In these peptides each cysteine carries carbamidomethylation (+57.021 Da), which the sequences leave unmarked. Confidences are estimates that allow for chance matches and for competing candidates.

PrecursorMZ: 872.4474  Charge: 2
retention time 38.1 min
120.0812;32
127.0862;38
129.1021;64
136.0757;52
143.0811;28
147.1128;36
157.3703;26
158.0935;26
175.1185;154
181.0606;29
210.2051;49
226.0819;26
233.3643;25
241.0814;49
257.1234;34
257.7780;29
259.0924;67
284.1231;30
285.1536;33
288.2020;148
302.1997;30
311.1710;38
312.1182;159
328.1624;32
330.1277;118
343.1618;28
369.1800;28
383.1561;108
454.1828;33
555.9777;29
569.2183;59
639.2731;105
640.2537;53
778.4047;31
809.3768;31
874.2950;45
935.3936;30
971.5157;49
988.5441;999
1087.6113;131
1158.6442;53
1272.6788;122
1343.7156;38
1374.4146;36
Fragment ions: 175.12: y(1); 288.20: y(2); 778.40: y(8); 988.54: y(10); 1087.61: y(11); 1158.64: y(12); 1272.68: y(13); 1343.72: y(14); 259.09: b(2); 330.13: b(3); 158.09: y(1)-NH3; 971.52: y(10)-NH3; 241.08: b(2)-H2O; 312.12: b(3)-H2O; 383.16: b(4)-H2O; 569.22: b(6)-NH3; 639.27: b(7)-H2O; 640.25: b(7)-NH3; 143.08: internal-AA; 257.12: internal-AAN; 285.15: internal-NAV; 328.16: internal-AAAN; 343.16: internal-EAAA
Call: EEAAANAVPISTTSGGIR (confidence 0.99)
Modified residues: none; Molecular formula: C72H122N22O28; Calculated mass: 1742.8799 Da; Precursor mass error: +0.2 ppm; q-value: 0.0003; From protein: Uncharacterized protein (PTTT1_LOCUS14880, A0A8J9S2L5); Residues: 129-146; Protein's organism: Phaeodactylum tricornutum; Precursor neutral mass: 1742.880 Da; Residues whose order the peaks leave open: P9-I10, S11-G16

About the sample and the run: The sample material stems from Phaeodactylum tricornutum. Sample details: strain: Pt1 CCMP2561; material: cells; time: 7 days. Proteins were digested with trypsin. The peptide ions were fragmented by HCD; the mass spectrometer was Q Exactive HF.